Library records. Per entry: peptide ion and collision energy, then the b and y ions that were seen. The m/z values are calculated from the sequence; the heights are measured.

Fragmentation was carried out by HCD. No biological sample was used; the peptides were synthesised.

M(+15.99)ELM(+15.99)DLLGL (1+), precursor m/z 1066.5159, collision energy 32
277.085 [56] = b2
390.169 [100] = b3
537.205 [43] = b4
652.232 [99] = b5
677.354 [4] = y6
765.316 [52] = b6
878.400 [10] = b7

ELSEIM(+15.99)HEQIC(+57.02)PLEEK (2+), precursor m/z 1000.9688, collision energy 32
147.113 [23] = y1
243.134 [7] = b2
276.155 [42] = y2
330.166 [7] = b3
405.198 [36] = y3
459.209 [28] = b4
615.335 [100] = y5
641.808 [11] = y10++
715.326 [8] = y11++
775.365 [63] = y6
879.906 [8] = y14++
888.450 [7] = y7
936.448 [7] = y15++
985.430 [10] = b8
1016.508 [11] = y8
1113.488 [10] = b9
1145.551 [47] = y9
1226.572 [34] = b10
1282.610 [34] = y10
1386.603 [29] = b11
1429.645 [9] = y11

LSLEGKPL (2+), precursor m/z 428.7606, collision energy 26
132.102 [10] = y1
201.123 [92] = b2
229.155 [45] = y2
314.207 [3] = b3
328.703 [47] = y6++
357.250 [5] = y3
363.213 [3] = b7++
372.219 [7] = y7++
414.271 [55] = y4
443.250 [5] = b4
543.314 [72] = y5
628.366 [2] = b6
656.398 [98] = y6
725.419 [17] = b7
743.430 [100] = y7

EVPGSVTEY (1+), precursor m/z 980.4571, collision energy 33
229.118 [4] = b2
311.124 [2] = y2
412.171 [6] = y3
470.225 [8] = b5
569.293 [2] = b6
670.341 [3] = b7
752.346 [100] = y7
799.383 [2] = b8

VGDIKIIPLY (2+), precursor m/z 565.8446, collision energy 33
157.097 [8] = b2
182.081 [98] = y1
272.124 [22] = b3
295.165 [20] = y2
370.239 [3] = b7++
385.208 [16] = b4
392.218 [48] = y3
418.766 [12] = b8++
505.302 [5] = y4
513.303 [14] = b5
626.387 [58] = b6
739.471 [100] = b7
746.481 [4] = y6
836.524 [32] = b8
949.608 [36] = b9
974.592 [4] = y8
1031.614 [8] = y9

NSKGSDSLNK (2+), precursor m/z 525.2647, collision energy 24
147.113 [24] = y1
202.082 [16] = b2
261.156 [18] = y2
330.177 [10] = b3
387.199 [4] = b4
424.727 [64] = y8++
461.272 [34] = y4
468.243 [47] = y9++
474.231 [3] = b5
576.299 [3] = y5
589.258 [31] = b6
663.331 [10] = y6
676.290 [3] = b7
720.352 [100] = y7
789.374 [17] = b8
848.447 [25] = y8
903.417 [14] = b9
935.479 [5] = y9

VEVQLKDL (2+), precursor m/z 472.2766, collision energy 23
132.102 [71] = y1
229.118 [88] = b2
247.129 [11] = y2
328.187 [10] = b3
358.221 [12] = y6++
375.224 [17] = y3
406.729 [17] = b7++
488.308 [24] = y4
616.366 [26] = y5
715.435 [100] = y6
812.451 [26] = b7
844.477 [22] = y7

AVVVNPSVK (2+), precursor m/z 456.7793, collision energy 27
147.113 [4] = y1
171.113 [41] = b2
270.181 [12] = b3
369.250 [2] = b4
371.727 [9] = y7++
421.261 [1] = y8++
430.266 [17] = y4
544.309 [32] = y5
643.377 [50] = y6
742.446 [100] = y7
766.446 [2] = b8
841.514 [1] = y8

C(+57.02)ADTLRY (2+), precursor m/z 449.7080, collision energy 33
182.081 [6] = y1
232.075 [13] = b2
338.182 [14] = y2
347.102 [7] = b3
359.171 [8] = b6++
451.266 [19] = y3
552.314 [52] = y4
667.341 [100] = y5
738.378 [46] = y6

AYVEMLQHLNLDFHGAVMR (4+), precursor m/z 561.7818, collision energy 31
175.119 [20] = y1
235.108 [68] = b2
334.176 [4] = b3
335.676 [44] = y6++
405.228 [4] = y3
409.211 [62] = y7++
466.724 [4] = y8++
470.575 [13] = y12+++
476.265 [11] = y4
523.266 [9] = y9++
533.286 [100] = y5
550.956 [18] = y14+++
580.287 [18] = y10++
594.636 [30] = y15+++
636.830 [27] = y11++
637.650 [47] = y16+++
670.345 [29] = y6
670.673 [51] = y17+++
705.359 [58] = y12++
769.388 [13] = y13++
817.414 [20] = y7
825.930 [16] = y14++
891.451 [27] = y15++
932.441 [13] = y8
955.972 [13] = y16++
1045.525 [9] = y9
1159.568 [19] = y10
1272.652 [8] = y11

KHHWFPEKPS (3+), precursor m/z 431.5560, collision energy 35
106.050 [4] = y1
202.114 [4] = b3++
203.103 [100] = y2
266.161 [15] = b2
279.150 [50] = y5++
295.153 [9] = b4++
331.198 [46] = y3
352.684 [3] = y6++
368.688 [22] = b5++
403.220 [27] = b3
417.214 [3] = b6++
460.240 [12] = y4
481.735 [3] = b7++
514.253 [4] = y8++
557.293 [82] = y5
582.783 [4] = y9++
589.299 [14] = b4
704.361 [11] = y6
736.368 [7] = b5
962.463 [5] = b7

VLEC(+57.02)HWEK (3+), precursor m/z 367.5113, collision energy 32
147.113 [77] = y1
213.160 [14] = b2
276.155 [31] = y2
300.150 [18] = y4++
380.166 [35] = y5++
444.687 [19] = y6++
462.235 [100] = y3
501.229 [22] = y7++
502.233 [2] = b4
599.294 [58] = y4
759.324 [67] = y5
888.367 [45] = y6

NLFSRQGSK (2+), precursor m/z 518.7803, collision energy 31
147.113 [11] = y1
228.134 [23] = b2
291.166 [3] = y3
375.203 [7] = b3
405.217 [25] = y7++
461.759 [25] = y8++
575.326 [2] = y5
618.336 [3] = b5
662.358 [35] = y6
803.416 [2] = b7
809.426 [100] = y7
890.448 [10] = b8
922.510 [3] = y8